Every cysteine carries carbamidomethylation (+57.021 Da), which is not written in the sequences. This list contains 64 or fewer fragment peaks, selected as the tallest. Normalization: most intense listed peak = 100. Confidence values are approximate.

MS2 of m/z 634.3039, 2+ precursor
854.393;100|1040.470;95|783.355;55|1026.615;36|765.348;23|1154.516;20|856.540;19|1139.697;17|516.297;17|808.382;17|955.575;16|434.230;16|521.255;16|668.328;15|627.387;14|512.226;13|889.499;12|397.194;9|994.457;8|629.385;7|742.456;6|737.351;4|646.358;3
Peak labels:
434.23  y4+
521.26  y5+
668.33  y6+
783.36  y7+
854.39  y8+
1040.47  y9+
1154.52  y10+
765.35  y7-H2O+
512.23  y9-NH3++
Sequence: LNWAS(fo)FSTGEK
Probability correct: 45%
Not ruled out: INWAS(fo)FSTGEK - 45%
Observed mass: 1266.593 Da

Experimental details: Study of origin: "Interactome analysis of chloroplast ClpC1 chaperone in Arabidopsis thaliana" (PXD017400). Species sampled: Arabidopsis thaliana. Conditions of this sample: material: rosette leaf, StrepTactin affinity eluate. The digest was prepared with trypsin. Data acquired on Q Exactive.